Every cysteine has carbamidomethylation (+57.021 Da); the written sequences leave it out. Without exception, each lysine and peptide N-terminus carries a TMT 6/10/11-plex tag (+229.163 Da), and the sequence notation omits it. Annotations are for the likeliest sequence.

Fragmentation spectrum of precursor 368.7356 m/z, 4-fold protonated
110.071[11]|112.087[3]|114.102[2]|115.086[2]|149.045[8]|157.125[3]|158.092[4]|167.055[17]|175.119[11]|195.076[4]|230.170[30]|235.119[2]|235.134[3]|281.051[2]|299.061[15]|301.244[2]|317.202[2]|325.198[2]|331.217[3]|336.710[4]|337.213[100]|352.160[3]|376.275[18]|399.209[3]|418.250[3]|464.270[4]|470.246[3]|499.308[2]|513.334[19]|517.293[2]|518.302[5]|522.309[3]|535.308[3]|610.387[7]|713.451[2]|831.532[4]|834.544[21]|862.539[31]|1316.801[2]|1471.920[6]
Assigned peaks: {"y1 +K": 376.275, "y2 +H": 513.334, "y3 +P": 610.387, "b1 +T": 331.217, "b2 +S": 418.250, "b4 +SK": 862.539, "a4": 834.544, "parent": 1471.920, "Imm-H": 110.071, "cleaved tag": 230.170}
Potential peptides:
* TSSKPHK (confidence 0.99)
PTMs: only the fixed ones
Chemical formula: C57[13C]12H117N14[15N]3O17
Share of listed intensity explained: 40%
Bonds covered: 5 of 6
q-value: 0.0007
Protein: Tyrosine-protein kinase BAZ1B (BAZ1B, Q9UIG0)
Organism: Homo sapiens
Stretches of unproven order: S3-K4

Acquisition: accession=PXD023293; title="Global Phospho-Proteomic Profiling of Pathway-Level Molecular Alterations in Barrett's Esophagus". Sample: Homo sapiens. The digestion used trypsin. The measurements were made on Q Exactive HF-X. Where isotope peaks gave a fragment's charge, it was converted to its singly charged m/z.